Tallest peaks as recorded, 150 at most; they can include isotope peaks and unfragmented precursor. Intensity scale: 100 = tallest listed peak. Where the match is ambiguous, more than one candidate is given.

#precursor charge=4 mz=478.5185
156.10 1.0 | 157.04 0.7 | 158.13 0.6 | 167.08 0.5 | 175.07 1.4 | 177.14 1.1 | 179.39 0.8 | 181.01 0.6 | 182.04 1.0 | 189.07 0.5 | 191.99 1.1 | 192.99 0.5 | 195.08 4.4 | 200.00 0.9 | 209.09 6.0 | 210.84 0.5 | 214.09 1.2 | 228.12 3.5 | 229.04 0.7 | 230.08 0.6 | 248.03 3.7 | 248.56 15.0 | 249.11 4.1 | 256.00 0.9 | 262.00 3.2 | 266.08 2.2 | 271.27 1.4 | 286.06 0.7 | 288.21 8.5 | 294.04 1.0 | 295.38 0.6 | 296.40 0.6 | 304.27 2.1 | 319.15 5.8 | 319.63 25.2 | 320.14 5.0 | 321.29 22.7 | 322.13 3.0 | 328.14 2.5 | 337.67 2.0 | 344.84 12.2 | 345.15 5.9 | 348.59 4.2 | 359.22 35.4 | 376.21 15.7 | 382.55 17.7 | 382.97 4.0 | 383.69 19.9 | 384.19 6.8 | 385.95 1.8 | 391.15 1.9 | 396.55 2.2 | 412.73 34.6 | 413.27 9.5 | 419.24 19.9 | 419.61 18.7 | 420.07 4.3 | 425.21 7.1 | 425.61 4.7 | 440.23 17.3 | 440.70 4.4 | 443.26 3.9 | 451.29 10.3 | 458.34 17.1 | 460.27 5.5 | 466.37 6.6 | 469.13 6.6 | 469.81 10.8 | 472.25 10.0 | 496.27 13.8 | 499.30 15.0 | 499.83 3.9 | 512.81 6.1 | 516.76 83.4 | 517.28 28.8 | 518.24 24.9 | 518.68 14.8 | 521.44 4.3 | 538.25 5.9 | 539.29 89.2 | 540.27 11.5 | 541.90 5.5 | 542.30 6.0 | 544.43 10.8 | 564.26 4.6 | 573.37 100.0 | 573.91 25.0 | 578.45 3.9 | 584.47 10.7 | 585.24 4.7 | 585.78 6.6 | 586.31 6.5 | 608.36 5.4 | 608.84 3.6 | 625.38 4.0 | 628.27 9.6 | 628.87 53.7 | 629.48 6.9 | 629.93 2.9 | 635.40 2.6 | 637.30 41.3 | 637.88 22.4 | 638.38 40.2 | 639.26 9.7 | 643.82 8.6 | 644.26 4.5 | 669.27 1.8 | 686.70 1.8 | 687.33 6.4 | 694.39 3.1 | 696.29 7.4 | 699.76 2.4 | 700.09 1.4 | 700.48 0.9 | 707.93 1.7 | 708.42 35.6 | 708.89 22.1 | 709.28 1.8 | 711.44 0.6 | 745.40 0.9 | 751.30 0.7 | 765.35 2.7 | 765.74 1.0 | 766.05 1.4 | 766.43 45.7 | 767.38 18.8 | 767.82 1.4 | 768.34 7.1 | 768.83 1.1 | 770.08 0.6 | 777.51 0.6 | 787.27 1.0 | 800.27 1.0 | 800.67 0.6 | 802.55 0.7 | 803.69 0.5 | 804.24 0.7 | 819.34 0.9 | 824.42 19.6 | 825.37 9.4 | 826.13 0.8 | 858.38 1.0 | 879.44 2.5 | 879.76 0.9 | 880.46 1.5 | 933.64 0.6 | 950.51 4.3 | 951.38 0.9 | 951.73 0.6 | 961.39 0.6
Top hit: [TMTpro]-AYVQIAHGAAEHALR
Reliability: 0.99
Also possible: none found
Molecular formula: C79[13C]7H136N24[15N]2O23; Theoretical neutral mass: 1910.0447 Da; Intensity explained: 47%; Cleavages seen: 12 of 14; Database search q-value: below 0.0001; Source protein: Lysophospholipase, Monoglyceride lipase, putative (KY5_7181, A0A291QKG1); Location: 42-56; Protein's organism: Streptomyces formicae; Measured neutral mass: 1910.045 Da
Peaks accounted for: 288.21 -> y2; 321.29 -> y9^3+; 344.84 -> y10^3+; 359.22 -> y3; 376.21 -> b1; 412.73 -> y8^2+; 458.34 -> y13^3+; 472.25 -> y9-H2O^2+; 496.27 -> y4; 516.76 -> y10^2+; 539.29 -> b2; 540.27 -> b2 isotope; 544.43 -> b7^2+; 573.37 -> y11^2+; 625.38 -> y5; 637.30 -> y12^2+; 643.82 -> b10^2+; 696.29 -> y6; 708.42 -> b11^2+; 766.43 -> b4; 824.42 -> y8; 825.37 -> y8 isotope; 879.44 -> b5; 950.51 -> b6; 951.38 -> b6 isotope

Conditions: The sample was obtained from Streptomyces formicae. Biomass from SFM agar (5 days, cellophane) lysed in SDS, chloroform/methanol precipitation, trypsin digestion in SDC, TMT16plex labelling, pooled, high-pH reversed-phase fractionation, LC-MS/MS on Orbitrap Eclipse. Recorded for this sample: material: whole-cell biomass; medium: SFM agar; time: 5 days growth. For digestion, trypsin was used. The fragmentation method was CID, and the measurements were made on Orbitrap Eclipse. Fragment tolerance: 0.5 m/z.